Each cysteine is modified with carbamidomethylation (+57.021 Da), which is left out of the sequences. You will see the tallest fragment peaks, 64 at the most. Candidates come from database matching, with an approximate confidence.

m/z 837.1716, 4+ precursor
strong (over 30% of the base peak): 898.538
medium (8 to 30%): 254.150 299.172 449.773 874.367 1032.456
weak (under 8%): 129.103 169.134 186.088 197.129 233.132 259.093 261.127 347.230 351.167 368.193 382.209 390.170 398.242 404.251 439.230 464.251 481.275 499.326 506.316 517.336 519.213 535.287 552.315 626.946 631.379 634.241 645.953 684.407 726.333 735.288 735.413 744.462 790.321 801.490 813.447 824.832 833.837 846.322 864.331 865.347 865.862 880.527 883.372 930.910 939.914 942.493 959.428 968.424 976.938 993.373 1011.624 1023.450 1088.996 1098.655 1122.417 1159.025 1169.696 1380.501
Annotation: 347.230 is y3 +SLK | 404.251 is y4 +G | 517.336 is y5 +L | 631.379 is y6 +N | 744.462 is y7 +L | 801.490 is y8 +G | 898.538 is y9 +P | 449.773 is y9^2+ | 1011.624 is y10 +L | 506.316 is y10^2+ | 1098.655 is y11 +S | 1169.696 is y12 +A | 261.127 is b2 +M[Oxidation]I | 390.170 is b3 +E | 519.213 is b4 +E | 634.241 is b5 +D | 735.288 is b6 +T | 864.331 is b7 +E | 993.373 is b8 +E | 1122.417 is b9 +E | 1380.501 is b11 +EE | 790.321 is b13^2+ +KA | 833.837 is b14^2+ +S | 883.372 is b15^2+ +V | 939.914 is b16^2+ +L | 968.424 is b17^2+ +G | 1032.456 is b18^2+ +Q | 1088.996 is b19^2+ +L | 129.103 is y1-H2O | 499.326 is y5-H2O | 880.527 is y9-H2O | 197.129 is b2-CH4SO | 846.322 is b7-H2O | 824.832 is b14-H2O^2+ | 874.367 is b15-H2O^2+ | 930.910 is b16-H2O^2+ | 959.428 is b17-H2O^2+ | 1023.450 is b18-H2O^2+ | 1159.025 is b21-H2O^2+ | 233.132 is a2 | 186.088 is internal-GQ | 259.093 is internal-EE | 299.172 is internal-LGQ | 382.209 is internal-PGLN | 398.242 is internal-VLGQ | 552.315 is internal-PGLNLG
Best candidate: M[Oxidation]IEEDTEEEEEKASVLGQLASLPGLNLGSLK
Assignment confidence: 0.99
Calculated mass: 3344.6545 Da; Precursor mass error: +0.8 ppm; Bond coverage: 25 of 30; Protein match: Complexin-3 (CPLX3, Q8WVH0); Protein positions: 108-138; Organism: Homo sapiens; Precursor neutral mass: 3344.657 Da

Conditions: The sample was taken from Homo sapiens. Digestion enzyme: trypsin. Fragmentation type: HCD.